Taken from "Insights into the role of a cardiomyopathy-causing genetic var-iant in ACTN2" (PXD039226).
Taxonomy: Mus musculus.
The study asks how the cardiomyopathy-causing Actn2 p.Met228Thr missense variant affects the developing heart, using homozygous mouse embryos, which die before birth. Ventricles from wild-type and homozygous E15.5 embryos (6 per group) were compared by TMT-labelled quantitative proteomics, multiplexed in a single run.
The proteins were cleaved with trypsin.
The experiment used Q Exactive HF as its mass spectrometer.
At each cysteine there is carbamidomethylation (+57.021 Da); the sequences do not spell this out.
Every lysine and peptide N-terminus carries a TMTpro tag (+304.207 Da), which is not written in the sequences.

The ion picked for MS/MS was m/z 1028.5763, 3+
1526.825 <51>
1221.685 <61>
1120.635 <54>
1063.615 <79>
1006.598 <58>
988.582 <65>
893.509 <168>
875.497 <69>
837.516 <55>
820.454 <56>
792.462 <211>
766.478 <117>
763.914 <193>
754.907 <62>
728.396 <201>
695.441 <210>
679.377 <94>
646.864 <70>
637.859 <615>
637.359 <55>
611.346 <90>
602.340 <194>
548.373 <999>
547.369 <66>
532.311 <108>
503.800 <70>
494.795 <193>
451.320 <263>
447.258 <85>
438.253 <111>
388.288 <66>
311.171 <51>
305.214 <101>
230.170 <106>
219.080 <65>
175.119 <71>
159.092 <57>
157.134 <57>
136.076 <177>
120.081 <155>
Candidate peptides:
1) ATMALTLGGTAYAIYLLAM(ox)AAFPK	confident, 99%
Mods: oxidation on M19
Molecular formula: C131[13C]14H233N27[15N]4O37S2
Calculated monoisotopic mass: 3082.7096 Da
Precursor mass error: -0.8 ppm
Share of listed intensity explained: 54%
Bonds covered: 13 of 23
Taxon: Mus musculus
Measured neutral mass: 3082.707 Da
Order not shown by the fragments: A1-A4, A11-A13, I14-M19
Marked peaks:
1526.825 <51> = b13
1221.685 <61> = b10
1120.635 <54> = b9
1063.615 <79> = b8
1006.598 <58> = b7
988.582 <65> = b7-H2O
893.509 <168> = b6
875.497 <69> = b6-H2O
837.516 <55> = y5
820.454 <56> = ?
792.462 <211> = b5
766.478 <117> = y4
763.914 <193> = ?
754.907 <62> = ?
728.396 <201> = ?
695.441 <210> = y3
679.377 <94> = b4
646.864 <70> = ?
637.859 <615> = ?
637.359 <55> = ?
611.346 <90> = ?
602.340 <194> = ?
548.373 <999> = y2
547.369 <66> = ?
532.311 <108> = ?
503.800 <70> = ?
494.795 <193> = ?
451.320 <263> = y1
447.258 <85> = ?
438.253 <111> = ?
388.288 <66> = ?
311.171 <51> = ?
305.214 <101> = tag ion
230.170 <106> = ?
219.080 <65> = int. AM(ox)
175.119 <71> = ?
159.092 <57> = ?
157.134 <57> = ?
136.076 <177> = Imm-Y
120.081 <155> = Imm-F